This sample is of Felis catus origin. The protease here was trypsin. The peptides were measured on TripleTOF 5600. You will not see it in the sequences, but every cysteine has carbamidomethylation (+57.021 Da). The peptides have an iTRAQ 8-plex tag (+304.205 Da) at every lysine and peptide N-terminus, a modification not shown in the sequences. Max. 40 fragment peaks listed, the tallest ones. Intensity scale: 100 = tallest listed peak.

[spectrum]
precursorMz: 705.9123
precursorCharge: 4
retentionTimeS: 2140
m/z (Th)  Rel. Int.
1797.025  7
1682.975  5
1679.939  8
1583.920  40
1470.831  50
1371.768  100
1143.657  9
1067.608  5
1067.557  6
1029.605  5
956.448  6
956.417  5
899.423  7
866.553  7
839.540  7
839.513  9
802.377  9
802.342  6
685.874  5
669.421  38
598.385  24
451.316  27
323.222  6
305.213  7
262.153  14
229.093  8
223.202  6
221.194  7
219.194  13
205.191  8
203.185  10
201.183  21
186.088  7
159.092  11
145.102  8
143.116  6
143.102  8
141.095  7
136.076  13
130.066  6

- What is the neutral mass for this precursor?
  It is 2819.620 Da, since (m/z − 1.00728) × 4 gives that value.

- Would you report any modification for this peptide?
  Negative.

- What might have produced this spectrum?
  KEYGGLDVLVNNAGIAFK
P(correct): 0.99
Other contenders: n/a

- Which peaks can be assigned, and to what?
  {"imm Y": 136.076, "internal-NA": 186.088, "internal-NN": 229.093, "whole tag": 305.213, "y1": 451.316, "y2": 598.385, "y3": 669.421, "b2": 866.553, "b3": 1029.605, "b15-H2O^2+": 1067.608, "b5": 1143.657, "b7": 1371.768, "b8": 1470.831, "b9": 1583.920, "b10": 1682.975, "b11": 1797.025}